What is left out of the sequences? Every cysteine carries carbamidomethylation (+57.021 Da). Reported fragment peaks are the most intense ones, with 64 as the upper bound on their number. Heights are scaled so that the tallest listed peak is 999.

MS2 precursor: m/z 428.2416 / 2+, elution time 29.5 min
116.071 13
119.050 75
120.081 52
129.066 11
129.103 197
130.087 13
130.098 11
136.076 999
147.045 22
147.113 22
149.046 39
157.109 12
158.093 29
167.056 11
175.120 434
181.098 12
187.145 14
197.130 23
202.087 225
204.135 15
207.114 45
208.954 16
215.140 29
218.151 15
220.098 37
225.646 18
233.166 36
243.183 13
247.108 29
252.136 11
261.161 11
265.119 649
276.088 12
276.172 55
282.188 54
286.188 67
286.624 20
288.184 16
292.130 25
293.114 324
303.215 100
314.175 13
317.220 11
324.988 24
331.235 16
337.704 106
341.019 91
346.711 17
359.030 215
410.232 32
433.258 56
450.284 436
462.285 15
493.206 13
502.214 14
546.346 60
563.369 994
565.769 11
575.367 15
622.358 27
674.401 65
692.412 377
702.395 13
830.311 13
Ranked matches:
1. YEIFKR (99%)
Mods: none
Precursor mass error: +4.2 ppm
Share of listed intensity explained: 77%
Source protein: Neuropilin-1 (NRP1, O14786)
Measured neutral mass: 854.469 Da
Order not fixed by the main ion series: none
Ions assigned: F immonium = 120.081; Y immonium = 136.076; y1-H2O = 157.109; y1-NH3 = 158.093; y1 = 175.120; int(IF-CO) = 233.166; int(IF) = 261.161; a2 = 265.119; int(FK) = 276.172; y4^2+ = 282.188; y2-NH3 = 286.188; b2 = 293.114; y2 = 303.215; y5-H2O^2+ = 337.704; y5^2+ = 346.711; y3-NH3 = 433.258; y3 = 450.284; y4-NH3 = 546.346; y4 = 563.369; y5-H2O = 674.401; y5 = 692.412

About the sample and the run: Taxonomy: Homo sapiens. The peptides come from proteins digested with trypsin. Which fragmentation method? HCD.